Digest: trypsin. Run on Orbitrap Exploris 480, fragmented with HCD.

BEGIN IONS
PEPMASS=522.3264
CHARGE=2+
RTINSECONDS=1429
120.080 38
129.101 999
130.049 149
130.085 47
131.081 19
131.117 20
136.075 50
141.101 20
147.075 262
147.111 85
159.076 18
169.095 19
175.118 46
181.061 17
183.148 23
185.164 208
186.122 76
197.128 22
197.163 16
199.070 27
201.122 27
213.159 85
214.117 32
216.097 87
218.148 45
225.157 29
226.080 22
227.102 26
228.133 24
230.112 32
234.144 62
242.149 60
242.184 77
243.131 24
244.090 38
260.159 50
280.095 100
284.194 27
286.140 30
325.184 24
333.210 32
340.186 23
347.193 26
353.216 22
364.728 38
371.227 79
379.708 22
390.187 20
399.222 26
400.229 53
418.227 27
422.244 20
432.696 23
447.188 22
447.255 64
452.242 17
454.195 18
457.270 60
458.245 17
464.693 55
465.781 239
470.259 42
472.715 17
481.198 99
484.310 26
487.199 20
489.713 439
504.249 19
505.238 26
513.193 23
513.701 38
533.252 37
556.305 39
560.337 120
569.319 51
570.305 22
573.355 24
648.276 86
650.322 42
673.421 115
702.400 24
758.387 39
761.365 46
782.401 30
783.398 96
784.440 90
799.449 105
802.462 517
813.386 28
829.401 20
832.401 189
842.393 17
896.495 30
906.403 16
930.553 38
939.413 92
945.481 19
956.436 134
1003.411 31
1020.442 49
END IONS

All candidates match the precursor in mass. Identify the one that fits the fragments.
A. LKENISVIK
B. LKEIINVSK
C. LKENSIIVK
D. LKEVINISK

Chosen: B (LKEIINVSK). Totals of matched b and y ions: 7 for A, 12 for B, 7 for C and 8 for D.

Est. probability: 99%
Interpreted peaks:
| m/z | ion |
|---|---|
| 129.101 | y1-18 |
| 802.462 | y7 |
| 465.781 | y8(2+) |
| 560.337 | y5 |
| 673.421 | y6 |
| 784.440 | y7-18 |
| 147.111 | y1 |
| 371.227 | b3 |
| 242.184 | b2 |
| 447.255 | y4 |
| 234.144 | y2 |
| 457.270 | y8-17(2+) |
| 130.085 | y1-17 |
| 470.259 | internal EIIN |
| 930.553 | y8 |
| 333.210 | y3 |
| 225.157 | b2-17 |
| 484.310 | b4 |
| 353.216 | b3-18 |